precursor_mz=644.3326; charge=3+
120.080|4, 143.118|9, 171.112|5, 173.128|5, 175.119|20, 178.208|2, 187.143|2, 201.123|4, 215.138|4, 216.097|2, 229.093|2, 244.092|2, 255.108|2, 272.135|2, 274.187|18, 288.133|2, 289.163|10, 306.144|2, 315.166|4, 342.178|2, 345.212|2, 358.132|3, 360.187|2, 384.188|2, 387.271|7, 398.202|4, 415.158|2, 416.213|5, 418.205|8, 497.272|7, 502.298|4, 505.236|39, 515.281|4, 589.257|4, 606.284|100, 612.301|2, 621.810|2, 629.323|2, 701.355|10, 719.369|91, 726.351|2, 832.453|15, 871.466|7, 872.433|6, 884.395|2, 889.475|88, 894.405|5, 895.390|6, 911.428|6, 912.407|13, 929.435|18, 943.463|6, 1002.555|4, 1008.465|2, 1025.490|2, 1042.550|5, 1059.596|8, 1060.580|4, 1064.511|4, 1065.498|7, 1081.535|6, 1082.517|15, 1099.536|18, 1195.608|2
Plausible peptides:
- LSNTVNNEGIGILTSENR [99%]
Chemical formula: C79H135N25O31
Mass error: +0.2 ppm
Explained intensity: 85%
Bonds covered: 14 of 17
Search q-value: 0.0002
Protein match: Carnitine O-acetyltransferase (LOC113501564, A0A7E5WDR2)
Position in protein: 258-275
Taxon: Trichoplusia ni
What each peak is:
175.119	y1 +R
289.163	y2 +N
418.205	y3 +E
505.236	y4 +S
606.284	y5 +T
719.369	y6 +L
360.187	y6^2
832.453	y7 +I
889.475	y8 +G
1002.555	y9 +I
201.123	b2 +LS
315.166	b3 +N
416.213	b4 +T
515.281	b5 +V
629.323	b6 +N
929.435	b9 +NEG
1099.536	b11 +IG
272.135	y2-NH3
589.257	y5-NH3
701.355	y6-H2O
871.466	y8-H2O
1042.550	y10-NH3
398.202	b4-H2O
497.272	b5-H2O
612.301	b6-NH3
726.351	b7-NH3
911.428	b9-H2O
912.407	b9-NH3
1025.490	b10-NH3
1081.535	b11-H2O
1082.517	b11-NH3
1195.608	b12-NH3
173.128	a2
143.118	GI-CO internal
171.112	GI internal
187.143	LT-CO internal
215.138	LT internal
216.097	NT internal
229.093	NN internal
244.092	NE internal
415.158	NNEG internal

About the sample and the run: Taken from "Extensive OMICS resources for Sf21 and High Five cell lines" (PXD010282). The study covers Spodoptera frugiperda and Trichoplusia ni. Conditions of this sample: strain: High Five; material: cells; extract: tryptic peptides, high pH reversed-phase prefractionated; method: MaxQuant Andromeda peak list, HCD FTMS. Digestion protease: trypsin. Fragment peaks have been charge-reduced to 1+ wherever their charge could be determined.